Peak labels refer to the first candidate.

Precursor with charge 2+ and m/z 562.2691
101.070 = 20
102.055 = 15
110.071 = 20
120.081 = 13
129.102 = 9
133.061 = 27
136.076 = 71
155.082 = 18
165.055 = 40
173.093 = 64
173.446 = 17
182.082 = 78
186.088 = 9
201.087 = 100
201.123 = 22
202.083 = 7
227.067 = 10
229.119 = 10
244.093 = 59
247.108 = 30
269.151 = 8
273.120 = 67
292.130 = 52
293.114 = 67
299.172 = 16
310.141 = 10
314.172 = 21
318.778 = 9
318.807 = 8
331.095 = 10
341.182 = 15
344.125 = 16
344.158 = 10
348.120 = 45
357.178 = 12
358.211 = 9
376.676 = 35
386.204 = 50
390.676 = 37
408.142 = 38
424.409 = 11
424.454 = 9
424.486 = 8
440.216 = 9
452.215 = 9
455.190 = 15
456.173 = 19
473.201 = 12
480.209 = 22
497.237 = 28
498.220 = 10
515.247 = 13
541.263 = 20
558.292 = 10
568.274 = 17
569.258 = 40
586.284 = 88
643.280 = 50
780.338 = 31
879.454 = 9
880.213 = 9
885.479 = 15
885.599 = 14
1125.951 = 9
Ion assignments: 101.07 = Imm-Q | 102.06 = Imm-E | 136.08 = Imm-Y | 173.09 = a2 | 182.08 = y1 | 201.09 = b2 | 273.12 = int(SNA) | 292.13 = y2-H2O | 293.11 = y2-NH3 | 299.17 = int(NAI) | 310.14 = y2 | 314.17 = b3 | 357.18 = int(IDQ) | 386.20 = int(ISNA) | 408.14 = y3-NH3 | 497.24 = b5-H2O | 498.22 = b5-NH3 | 515.25 = b5 | 558.29 = a6 | 568.27 = b6-H2O | 569.26 = b6-NH3 | 586.28 = b6
Leading candidate: AEISNAIDQY 0.99
Mods: none; Molecular formula: C48H74N12O19; Cleavages seen: 6 of 9; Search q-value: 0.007; Protein match: Bifunctional purine biosynthesis protein ATIC (ATIC, P31939); Residues: 485-494; Measured neutral mass: 1122.524 Da

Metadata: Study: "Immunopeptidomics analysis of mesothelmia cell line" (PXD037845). The sample material stems from Homo sapiens. The samples were not digested with a protease. The mass spectrometer used for acquisition was Orbitrap Fusion.